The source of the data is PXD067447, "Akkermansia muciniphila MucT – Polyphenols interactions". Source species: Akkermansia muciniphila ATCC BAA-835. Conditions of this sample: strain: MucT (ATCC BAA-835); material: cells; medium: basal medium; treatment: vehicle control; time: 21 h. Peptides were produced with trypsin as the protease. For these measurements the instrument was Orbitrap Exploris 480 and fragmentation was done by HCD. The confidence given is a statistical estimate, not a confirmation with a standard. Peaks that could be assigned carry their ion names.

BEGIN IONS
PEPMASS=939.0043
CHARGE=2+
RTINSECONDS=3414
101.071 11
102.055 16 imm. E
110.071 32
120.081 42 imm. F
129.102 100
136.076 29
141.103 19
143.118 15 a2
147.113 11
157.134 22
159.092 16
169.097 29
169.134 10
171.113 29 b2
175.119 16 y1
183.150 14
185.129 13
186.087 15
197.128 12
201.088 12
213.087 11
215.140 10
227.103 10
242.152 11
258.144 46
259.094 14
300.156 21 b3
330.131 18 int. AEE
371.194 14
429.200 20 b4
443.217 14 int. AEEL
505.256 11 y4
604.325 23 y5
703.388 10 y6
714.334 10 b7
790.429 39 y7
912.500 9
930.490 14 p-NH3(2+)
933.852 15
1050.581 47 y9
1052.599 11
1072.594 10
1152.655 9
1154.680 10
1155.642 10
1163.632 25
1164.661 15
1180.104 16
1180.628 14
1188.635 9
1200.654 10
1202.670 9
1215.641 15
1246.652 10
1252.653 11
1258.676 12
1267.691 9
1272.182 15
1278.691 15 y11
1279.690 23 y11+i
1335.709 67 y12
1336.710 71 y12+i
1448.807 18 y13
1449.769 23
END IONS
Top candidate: VAEELGDLLFSVVNLCR
Reliability: good
Elemental formula: C83H137N21O26S; Calculated monoisotopic mass: 1875.9764 Da; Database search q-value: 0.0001; Protein match: MazG family protein (Amuc_0571, B2UPD1); Taxon: Akkermansia muciniphila; Measured neutral mass: 1875.994 Da; Order not fixed by the main ion series: V1-A2, L9-F10, N14-C16